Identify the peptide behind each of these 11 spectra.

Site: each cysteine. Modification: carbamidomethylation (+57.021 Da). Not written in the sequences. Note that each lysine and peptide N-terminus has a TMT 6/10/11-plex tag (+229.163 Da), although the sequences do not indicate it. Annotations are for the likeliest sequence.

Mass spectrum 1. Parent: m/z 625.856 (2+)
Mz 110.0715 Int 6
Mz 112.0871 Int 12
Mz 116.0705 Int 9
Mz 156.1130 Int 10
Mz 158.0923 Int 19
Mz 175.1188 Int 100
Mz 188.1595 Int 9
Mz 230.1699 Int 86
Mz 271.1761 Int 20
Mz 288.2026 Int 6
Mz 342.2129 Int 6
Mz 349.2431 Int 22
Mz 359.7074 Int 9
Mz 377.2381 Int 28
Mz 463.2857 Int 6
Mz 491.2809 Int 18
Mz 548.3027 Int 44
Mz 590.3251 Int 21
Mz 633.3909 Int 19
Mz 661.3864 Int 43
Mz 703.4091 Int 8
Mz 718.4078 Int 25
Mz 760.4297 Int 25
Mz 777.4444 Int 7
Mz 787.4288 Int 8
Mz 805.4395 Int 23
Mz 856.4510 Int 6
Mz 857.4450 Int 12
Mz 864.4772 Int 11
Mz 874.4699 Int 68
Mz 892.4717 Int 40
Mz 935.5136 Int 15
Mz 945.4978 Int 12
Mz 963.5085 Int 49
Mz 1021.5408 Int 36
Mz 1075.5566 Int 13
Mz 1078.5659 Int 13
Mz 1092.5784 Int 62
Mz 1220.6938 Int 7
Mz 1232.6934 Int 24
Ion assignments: 112.0871 [imm R-NH3], 158.0923 [y1-NH3], 175.1188 [y1], 230.1699 [intact tag], 271.1761 [y2-NH3], 288.2026 [y2], 342.2129 [y3-NH3], 349.2431 [a1], 377.2381 [b1], 463.2857 [a2], 491.2809 [b2], 548.3027 [b3], 590.3251 [y6], 633.3909 [a4], 661.3864 [b4], 703.4091 [y7], 718.4078 [b5], 760.4297 [y8], 777.4444 [a6], 787.4288 [b6-H2O], 805.4395 [b6], 857.4450 [y9-NH3], 864.4772 [a7], 874.4699 [y9], 892.4717 [b7], 935.5136 [a8], 945.4978 [b8-H2O], 963.5085 [b8]
Top candidate: FNGIGSSALR [0.99]
Formula: C52[13C]4H92N15[15N]O16
Monoisotopic mass: 1249.6982 Da
Bond coverage: 9 of 9

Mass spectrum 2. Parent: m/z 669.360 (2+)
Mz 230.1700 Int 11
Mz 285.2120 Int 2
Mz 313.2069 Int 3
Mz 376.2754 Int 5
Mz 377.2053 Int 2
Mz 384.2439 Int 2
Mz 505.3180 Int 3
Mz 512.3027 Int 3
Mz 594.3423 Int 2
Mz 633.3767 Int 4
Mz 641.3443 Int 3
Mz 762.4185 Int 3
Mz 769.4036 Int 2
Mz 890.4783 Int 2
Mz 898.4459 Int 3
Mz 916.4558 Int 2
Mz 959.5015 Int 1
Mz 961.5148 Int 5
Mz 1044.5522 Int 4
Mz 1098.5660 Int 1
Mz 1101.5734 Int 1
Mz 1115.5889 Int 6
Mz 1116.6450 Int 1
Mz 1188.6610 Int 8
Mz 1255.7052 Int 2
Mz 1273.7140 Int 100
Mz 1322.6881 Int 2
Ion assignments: 230.1700 [intact tag], 376.2754 [y1], 377.2053 [b1], 384.2439 [b2-CH4SO], 505.3180 [y2], 512.3027 [b3-CH4SO], 633.3767 [y3], 641.3443 [b4-CH4SO], 762.4185 [y4], 769.4036 [b5-CH4SO], 890.4783 [y5], 898.4459 [b6-CH4SO], 961.5148 [y6]
Top candidate: M[+15.9949]AQEQEK [0.90]
Formula: C50[13C]8H98N12[15N]2O19S
Monoisotopic mass: 1336.7062 Da
Bond coverage: 6 of 6
Organism: Staphylococcus aureus

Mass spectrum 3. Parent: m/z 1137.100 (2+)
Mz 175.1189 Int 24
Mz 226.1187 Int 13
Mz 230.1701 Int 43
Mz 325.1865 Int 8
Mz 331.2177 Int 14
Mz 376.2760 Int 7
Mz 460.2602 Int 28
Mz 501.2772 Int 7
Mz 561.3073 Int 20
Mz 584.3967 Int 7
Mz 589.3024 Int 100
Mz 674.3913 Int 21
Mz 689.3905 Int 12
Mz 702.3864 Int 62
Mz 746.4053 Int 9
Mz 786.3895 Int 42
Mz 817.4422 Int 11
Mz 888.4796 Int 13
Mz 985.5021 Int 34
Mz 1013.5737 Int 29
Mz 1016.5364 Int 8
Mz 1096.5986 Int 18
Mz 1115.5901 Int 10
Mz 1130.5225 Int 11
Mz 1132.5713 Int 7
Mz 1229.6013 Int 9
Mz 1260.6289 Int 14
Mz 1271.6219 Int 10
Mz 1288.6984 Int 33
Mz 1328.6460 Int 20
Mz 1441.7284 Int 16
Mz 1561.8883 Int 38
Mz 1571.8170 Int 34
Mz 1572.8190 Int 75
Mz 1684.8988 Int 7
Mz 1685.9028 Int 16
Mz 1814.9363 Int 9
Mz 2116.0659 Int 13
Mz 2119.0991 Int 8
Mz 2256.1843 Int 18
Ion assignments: 175.1189 [y1], 226.1187 [int QP], 230.1701 [intact tag], 325.1865 [int PQV], 331.2177 [b1], 460.2602 [b2], 561.3073 [a3], 589.3024 [b3], 674.3913 [a4], 689.3905 [y6], 702.3864 [b4], 985.5021 [b7], 1013.5737 [y9], 1132.5713 [b8], 1260.6289 [b9], 1288.6984 [y11], 1571.8170 [y14], 1684.8988 [y15]
Top candidate: TEELPADFQPQVATTQLR [0.99]
Formula: C97[13C]4H162N25[15N]O33
Monoisotopic mass: 2272.1902 Da
Bond coverage: 9 of 17
Organism: Staphylococcus aureus

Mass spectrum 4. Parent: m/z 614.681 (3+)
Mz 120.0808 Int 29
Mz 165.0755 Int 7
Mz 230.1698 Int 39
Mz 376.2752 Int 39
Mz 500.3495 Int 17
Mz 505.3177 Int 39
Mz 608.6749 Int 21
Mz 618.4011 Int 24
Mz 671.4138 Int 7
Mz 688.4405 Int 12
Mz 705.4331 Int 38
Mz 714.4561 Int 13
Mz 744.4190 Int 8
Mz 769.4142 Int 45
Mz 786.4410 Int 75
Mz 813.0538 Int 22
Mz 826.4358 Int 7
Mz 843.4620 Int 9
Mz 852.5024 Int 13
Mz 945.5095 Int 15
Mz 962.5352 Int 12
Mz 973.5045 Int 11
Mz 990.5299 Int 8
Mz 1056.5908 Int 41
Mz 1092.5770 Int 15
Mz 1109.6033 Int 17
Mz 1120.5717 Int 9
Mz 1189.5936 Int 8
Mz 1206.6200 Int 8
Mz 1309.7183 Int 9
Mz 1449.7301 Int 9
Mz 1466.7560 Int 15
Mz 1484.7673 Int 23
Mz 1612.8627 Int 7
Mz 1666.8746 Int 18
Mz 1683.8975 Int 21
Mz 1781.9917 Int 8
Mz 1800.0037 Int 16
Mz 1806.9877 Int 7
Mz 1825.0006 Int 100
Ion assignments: 120.0808 [imm F], 230.1698 [intact tag], 376.2752 [y1], 505.3177 [y2], 608.6749 [p-H2O+++], 618.4011 [y3], 671.4138 [b3], 705.4331 [y4], 769.4142 [b4-NH3], 786.4410 [b4], 826.4358 [b5-NH3], 843.4620 [b5], 852.5024 [y5], 962.5352 [a6], 973.5045 [b6-NH3], 990.5299 [b6], 1056.5908 [y7], 1120.5717 [b7-NH3], 1206.6200 [b8-H2O], 1449.7301 [b10-NH3], 1466.7560 [b10]
Top candidate: RREDGFFSLEK [0.99]
Formula: C77[13C]8H134N20[15N]2O23
Monoisotopic mass: 1841.0201 Da
Bond coverage: 8 of 10

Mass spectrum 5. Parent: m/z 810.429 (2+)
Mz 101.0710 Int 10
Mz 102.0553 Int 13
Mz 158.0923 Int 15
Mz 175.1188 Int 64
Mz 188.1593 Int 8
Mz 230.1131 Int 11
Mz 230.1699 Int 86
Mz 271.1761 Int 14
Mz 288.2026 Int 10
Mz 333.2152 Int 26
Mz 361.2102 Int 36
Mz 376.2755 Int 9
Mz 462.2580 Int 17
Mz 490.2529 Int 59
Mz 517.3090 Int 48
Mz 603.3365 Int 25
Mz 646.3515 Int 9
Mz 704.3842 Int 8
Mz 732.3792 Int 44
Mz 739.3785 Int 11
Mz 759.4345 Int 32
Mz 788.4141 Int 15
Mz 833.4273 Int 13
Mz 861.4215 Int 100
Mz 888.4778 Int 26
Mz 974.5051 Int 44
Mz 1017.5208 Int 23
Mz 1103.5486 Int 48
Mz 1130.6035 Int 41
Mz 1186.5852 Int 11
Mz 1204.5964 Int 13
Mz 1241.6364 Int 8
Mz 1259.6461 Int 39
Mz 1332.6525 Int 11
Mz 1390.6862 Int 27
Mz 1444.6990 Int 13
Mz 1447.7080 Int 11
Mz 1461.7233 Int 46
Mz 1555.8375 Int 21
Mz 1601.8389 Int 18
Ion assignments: 101.0710 [imm Q], 102.0553 [imm E], 158.0923 [y1-NH3], 175.1188 [y1], 230.1131 [int TQ], 230.1699 [intact tag], 271.1761 [y2-NH3], 288.2026 [y2], 333.2152 [a1], 361.2102 [b1], 462.2580 [a2], 490.2529 [b2], 517.3090 [y4], 603.3365 [b3], 646.3515 [y5], 704.3842 [a4], 732.3792 [b4], 759.4345 [y6], 833.4273 [a5], 861.4215 [b5], 888.4778 [y7], 974.5051 [b6], 1017.5208 [y8], 1103.5486 [b7], 1130.6035 [y9], 1186.5852 [b8-H2O], 1204.5964 [b8], 1241.6364 [y10-H2O], 1259.6461 [y10], 1332.6525 [b9]
Top candidate: MELEEIETQLR [0.99]
Formula: C66[13C]4H119N16[15N]O24S
Monoisotopic mass: 1618.8439 Da
Bond coverage: 10 of 10

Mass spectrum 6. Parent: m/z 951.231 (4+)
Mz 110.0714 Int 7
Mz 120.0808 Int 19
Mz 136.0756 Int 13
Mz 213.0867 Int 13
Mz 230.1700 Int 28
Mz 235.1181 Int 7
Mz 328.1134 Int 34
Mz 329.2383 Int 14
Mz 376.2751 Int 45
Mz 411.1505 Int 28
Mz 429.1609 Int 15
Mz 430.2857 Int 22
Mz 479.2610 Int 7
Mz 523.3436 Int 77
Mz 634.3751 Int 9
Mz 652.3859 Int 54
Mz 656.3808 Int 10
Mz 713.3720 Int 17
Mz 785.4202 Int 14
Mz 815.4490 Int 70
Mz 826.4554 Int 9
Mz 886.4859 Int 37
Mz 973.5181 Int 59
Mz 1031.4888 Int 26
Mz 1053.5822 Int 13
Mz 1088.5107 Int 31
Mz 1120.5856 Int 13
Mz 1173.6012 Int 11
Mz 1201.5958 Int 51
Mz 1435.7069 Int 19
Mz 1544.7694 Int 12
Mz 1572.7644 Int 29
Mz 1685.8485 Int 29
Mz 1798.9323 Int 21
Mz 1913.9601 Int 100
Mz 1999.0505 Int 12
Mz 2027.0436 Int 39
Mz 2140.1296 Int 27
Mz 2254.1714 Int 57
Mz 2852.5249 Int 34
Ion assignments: 110.0714 [imm H], 120.0808 [imm F], 136.0756 [imm Y], 213.0867 [int PD], 230.1700 [intact tag], 235.1181 [int PH], 328.1134 [int PDD], 329.2383 [b1], 376.2751 [y1], 429.1609 [int PDDT], 430.2857 [b2], 479.2610 [int HLID], 523.3436 [y2], 634.3751 [y3-H2O], 652.3859 [y3], 656.3808 [b4], 713.3720 [int PHHLID], 785.4202 [b5], 815.4490 [y4], 886.4859 [y5], 973.5181 [y6], 1031.4888 [b7], 1088.5107 [b8], 1120.5856 [y7], 1173.6012 [a9], 1201.5958 [b9], 1435.7069 [b11], 1544.7694 [a12], 1572.7644 [b12], 1685.8485 [b13], 1798.9323 [b14], 1913.9601 [b15], 1999.0505 [a16], 2027.0436 [b16], 2140.1296 [b17], 2254.1714 [b18]
Top candidate: VTPEEMDGIPHHLIDILNPDDTFSAYEFK [0.99]
Formula: C167[13C]8H263N37[15N]2O53S
Monoisotopic mass: 3800.9013 Da
Bond coverage: 22 of 28
Organism: Staphylococcus aureus

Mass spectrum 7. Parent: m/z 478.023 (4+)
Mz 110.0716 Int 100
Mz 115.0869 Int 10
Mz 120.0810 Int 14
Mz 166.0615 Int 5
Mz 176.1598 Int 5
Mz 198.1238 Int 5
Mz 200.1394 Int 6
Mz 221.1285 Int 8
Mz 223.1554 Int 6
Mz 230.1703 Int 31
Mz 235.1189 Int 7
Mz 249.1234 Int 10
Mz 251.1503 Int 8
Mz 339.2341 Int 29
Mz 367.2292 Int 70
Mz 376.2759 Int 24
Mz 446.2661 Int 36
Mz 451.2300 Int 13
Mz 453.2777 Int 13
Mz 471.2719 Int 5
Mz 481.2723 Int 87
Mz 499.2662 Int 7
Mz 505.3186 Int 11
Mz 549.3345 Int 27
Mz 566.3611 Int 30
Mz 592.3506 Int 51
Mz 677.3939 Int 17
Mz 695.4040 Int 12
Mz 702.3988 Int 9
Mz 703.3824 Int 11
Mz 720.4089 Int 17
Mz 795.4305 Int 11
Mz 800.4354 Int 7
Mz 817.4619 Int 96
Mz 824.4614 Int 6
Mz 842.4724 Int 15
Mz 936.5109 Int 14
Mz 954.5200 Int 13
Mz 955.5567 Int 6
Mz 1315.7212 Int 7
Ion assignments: 110.0716 [imm H], 120.0810 [imm F], 221.1285 [int TF-CO], 223.1554 [int IH-CO], 230.1703 [intact tag], 235.1189 [int HP], 249.1234 [int TF], 251.1503 [int IH], 339.2341 [a1], 367.2292 [b1], 376.2759 [y1], 453.2777 [a2], 481.2723 [b2], 499.2662 [int TFIH], 505.3186 [y2], 566.3611 [a3], 592.3506 [y3], 677.3939 [b4-H2O], 695.4040 [b4], 702.3988 [y4-H2O], 703.3824 [y4-NH3], 720.4089 [y4], 800.4354 [y5-NH3], 817.4619 [y5], 824.4614 [b5-H2O], 842.4724 [b5], 936.5109 [y6-H2O], 954.5200 [y6], 955.5567 [b6], 1315.7212 [y9]
Top candidate: HNITFIHPQSEK [0.99]
Formula: C81[13C]8H139N21[15N]2O23
Monoisotopic mass: 1908.0623 Da
Bond coverage: 11 of 11

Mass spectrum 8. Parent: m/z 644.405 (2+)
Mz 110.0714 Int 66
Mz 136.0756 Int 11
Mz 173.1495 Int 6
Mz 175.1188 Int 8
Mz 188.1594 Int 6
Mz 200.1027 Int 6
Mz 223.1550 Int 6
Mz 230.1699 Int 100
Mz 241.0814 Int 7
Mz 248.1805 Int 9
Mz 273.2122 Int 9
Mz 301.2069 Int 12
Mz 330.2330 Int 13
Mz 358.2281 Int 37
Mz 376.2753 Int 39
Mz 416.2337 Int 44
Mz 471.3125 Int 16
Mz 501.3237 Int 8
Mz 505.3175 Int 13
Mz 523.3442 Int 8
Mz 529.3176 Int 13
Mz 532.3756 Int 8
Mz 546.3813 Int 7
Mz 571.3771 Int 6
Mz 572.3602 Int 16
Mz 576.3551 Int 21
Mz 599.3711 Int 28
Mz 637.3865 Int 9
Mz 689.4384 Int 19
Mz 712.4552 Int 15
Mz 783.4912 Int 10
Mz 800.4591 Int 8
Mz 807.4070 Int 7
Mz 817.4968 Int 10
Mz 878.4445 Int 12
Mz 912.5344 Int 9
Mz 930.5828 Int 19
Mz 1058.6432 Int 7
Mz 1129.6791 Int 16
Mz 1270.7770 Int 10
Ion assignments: 230.1699 [intact tag], 330.2330 [a1], 358.2281 [b1], 376.2753 [y1], 471.3125 [b2], 505.3175 [y2], 571.3771 [a3], 576.3551 [y3], 599.3711 [b3], 689.4384 [y4], 712.4552 [b4], 783.4912 [b5], 817.4968 [y5], 912.5344 [b6], 930.5828 [y6]
Top candidate: QLQLAEK [0.99]
Formula: C52[13C]8H104N12[15N]2O16
Monoisotopic mass: 1286.7964 Da
Bond coverage: 6 of 6

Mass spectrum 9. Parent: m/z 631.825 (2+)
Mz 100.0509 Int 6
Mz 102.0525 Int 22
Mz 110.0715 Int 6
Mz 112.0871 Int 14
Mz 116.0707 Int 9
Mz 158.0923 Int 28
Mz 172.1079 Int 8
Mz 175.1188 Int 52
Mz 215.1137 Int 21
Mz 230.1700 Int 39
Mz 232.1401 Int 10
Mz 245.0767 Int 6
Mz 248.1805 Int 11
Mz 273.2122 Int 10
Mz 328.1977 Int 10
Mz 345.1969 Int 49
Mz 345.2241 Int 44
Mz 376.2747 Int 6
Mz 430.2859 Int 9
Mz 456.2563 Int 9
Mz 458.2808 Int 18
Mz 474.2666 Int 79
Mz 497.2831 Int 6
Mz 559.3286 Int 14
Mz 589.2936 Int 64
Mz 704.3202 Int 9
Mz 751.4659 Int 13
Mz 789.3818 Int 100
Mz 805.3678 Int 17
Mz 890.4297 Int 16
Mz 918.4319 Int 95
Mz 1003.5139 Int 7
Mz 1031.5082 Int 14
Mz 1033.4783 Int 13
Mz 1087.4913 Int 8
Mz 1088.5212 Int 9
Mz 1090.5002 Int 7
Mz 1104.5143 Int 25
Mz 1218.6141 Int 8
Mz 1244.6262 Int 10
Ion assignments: 112.0871 [imm R-NH3], 158.0923 [y1-NH3], 175.1188 [y1], 215.1137 [y2-NH3], 230.1700 [intact tag], 232.1401 [y2], 245.0767 [int DE], 328.1977 [y3-NH3], 345.1969 [b1], 345.2241 [y3], 430.2859 [a2], 456.2563 [y4-H2O], 458.2808 [b2], 474.2666 [y4], 559.3286 [b3], 589.2936 [y5], 704.3202 [y6], 789.3818 [b5], 805.3678 [y7], 890.4297 [a6], 918.4319 [b6], 1003.5139 [a7], 1031.5082 [b7], 1088.5212 [b8]
Top candidate: DLTDDELGR [0.99]
Formula: C49[13C]4H88N13[15N]O21
Monoisotopic mass: 1261.6353 Da
Bond coverage: 8 of 8
Organism: Staphylococcus aureus

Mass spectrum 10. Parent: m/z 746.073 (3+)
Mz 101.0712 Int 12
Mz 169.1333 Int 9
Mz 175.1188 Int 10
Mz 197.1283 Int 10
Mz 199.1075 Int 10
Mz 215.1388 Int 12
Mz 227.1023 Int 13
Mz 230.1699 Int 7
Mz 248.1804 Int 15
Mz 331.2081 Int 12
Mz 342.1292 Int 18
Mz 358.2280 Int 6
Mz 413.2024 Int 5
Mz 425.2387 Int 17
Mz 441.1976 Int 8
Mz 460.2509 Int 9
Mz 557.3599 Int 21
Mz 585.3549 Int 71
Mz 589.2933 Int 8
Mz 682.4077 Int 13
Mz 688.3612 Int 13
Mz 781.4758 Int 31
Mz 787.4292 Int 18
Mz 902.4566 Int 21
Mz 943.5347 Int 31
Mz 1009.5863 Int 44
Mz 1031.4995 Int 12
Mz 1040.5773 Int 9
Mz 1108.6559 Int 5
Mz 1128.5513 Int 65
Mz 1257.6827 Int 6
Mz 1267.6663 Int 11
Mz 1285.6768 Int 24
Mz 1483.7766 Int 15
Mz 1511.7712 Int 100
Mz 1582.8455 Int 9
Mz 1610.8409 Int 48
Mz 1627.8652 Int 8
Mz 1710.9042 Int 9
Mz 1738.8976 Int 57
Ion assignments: 101.0712 [imm Q], 169.1333 [int PV-CO], 175.1188 [y1], 197.1283 [int PV], 199.1075 [int PE-CO], 227.1023 [int PE], 230.1699 [intact tag], 331.2081 [y3], 342.1292 [int PED], 358.2280 [b1], 425.2387 [int PVLD], 441.1976 [int DVPE], 460.2509 [y4], 557.3599 [a3], 585.3549 [b3], 589.2933 [y5], 682.4077 [b4], 688.3612 [y6], 781.4758 [b5], 787.4292 [y7], 902.4566 [y8], 1009.5863 [b7], 1031.4995 [y9], 1108.6559 [b8], 1128.5513 [y10]
Top candidate: QNLPVLDVPEDVVEEGVR [0.99]
Formula: C95[13C]4H163N24[15N]O33
Monoisotopic mass: 2235.1950 Da
Bond coverage: 14 of 17
Organism: Staphylococcus aureus

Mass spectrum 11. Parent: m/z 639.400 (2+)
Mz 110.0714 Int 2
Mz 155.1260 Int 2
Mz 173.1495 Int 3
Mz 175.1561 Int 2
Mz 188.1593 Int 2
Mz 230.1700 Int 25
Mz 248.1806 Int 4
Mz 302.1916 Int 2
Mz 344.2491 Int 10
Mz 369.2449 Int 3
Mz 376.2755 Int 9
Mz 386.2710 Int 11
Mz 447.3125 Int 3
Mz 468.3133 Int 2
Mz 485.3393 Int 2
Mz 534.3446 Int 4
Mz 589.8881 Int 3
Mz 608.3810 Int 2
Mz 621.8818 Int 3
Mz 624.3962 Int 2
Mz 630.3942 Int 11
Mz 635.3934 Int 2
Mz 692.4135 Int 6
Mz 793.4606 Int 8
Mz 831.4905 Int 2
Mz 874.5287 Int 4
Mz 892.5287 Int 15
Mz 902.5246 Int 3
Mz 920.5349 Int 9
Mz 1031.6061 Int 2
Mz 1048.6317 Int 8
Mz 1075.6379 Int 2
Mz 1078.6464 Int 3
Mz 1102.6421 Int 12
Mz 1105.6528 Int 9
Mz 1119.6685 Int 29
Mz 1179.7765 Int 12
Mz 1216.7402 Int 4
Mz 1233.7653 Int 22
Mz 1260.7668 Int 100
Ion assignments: 230.1700 [intact tag], 376.2755 [y1], 386.2710 [b1], 447.3125 [y2], 468.3133 [b2-NH3], 485.3393 [b2], 534.3446 [y3], 630.3942 [p-H2O++], 635.3934 [y4], 692.4135 [y5], 793.4606 [y6], 831.4905 [b6], 874.5287 [a7], 892.5287 [y7], 902.5246 [b7]
Top candidate: RVTGTSAK [0.99]
Formula: C49[13C]8H102N14[15N]2O16
Monoisotopic mass: 1276.7869 Da
Bond coverage: 7 of 7
Organism: Staphylococcus aureus

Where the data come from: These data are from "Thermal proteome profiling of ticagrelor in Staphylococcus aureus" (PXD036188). In terms of species, the sample is from Staphylococcus aureus. The peptides result from digestion with trypsin. Measured on Q Exactive.